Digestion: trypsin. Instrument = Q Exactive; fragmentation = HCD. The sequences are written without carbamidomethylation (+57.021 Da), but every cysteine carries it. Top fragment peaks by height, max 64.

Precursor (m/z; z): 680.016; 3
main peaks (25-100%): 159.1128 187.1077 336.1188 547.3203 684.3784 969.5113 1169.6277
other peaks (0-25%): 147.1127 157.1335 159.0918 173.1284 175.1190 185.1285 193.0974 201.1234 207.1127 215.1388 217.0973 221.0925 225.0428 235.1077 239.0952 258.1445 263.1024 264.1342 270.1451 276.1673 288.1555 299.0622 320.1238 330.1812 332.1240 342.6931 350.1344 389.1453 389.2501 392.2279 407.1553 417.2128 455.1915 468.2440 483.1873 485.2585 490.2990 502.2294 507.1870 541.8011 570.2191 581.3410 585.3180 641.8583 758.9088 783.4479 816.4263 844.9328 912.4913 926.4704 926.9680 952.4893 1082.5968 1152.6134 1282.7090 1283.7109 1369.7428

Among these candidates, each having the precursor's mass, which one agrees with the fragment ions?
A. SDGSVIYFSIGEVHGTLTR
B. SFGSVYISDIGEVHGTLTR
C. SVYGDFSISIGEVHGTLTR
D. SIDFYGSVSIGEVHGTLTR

C, i.e. SVYGDFSISIGEVHGTLTR. Matched fragment ions of the b and y series: 16 for A, 15 for B, 24 for C and 17 for D.

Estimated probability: 99%
Assigned peaks:
a(2)+ 159.1128
y(9)+ 969.5113
y(11)+ 1169.6277
internal YGD 336.1188
y(6)+ 684.3784
y(5)+ 547.3203
b(2)+ 187.1077
y(11)++ 585.3180
y(10)+ 1082.5968
internal SI-CO 173.1284
y(7)+ 783.4479
y(9)++ 485.2585
internal FS 235.1077
internal YG 221.0925
y(6)++ 342.6931
y(12)++ 641.8583
internal SI 201.1234
y(10)++ 541.8011
y(12)+ isotope 1283.7109
y(13)+ 1369.7428
y(12)+ 1282.7090
y(1)+ 175.1190
y(8)+ 912.4913
y(7)++ 392.2279
y(17)++ isotope 926.9680
internal SIS-H2O 270.1451
internal GDFS 407.1553
y(16)++ 844.9328
y(14)++ 758.9088
y(17)++ 926.4704
internal YG-CO 193.0974
internal DFS 350.1344
internal DF 263.1024
y(4)+ 490.2990
internal GDF 320.1238
internal SIG 258.1445
y(15)++ 816.4263
internal DFS-H2O 332.1240
y(2)+ 276.1673
internal TL 215.1388
y(3)+ 389.2501
y(9)-NH3+ 952.4893
internal YGDF 483.1873
internal SIS 288.1555
internal FS-CO 207.1127
internal FS-H2O 217.0973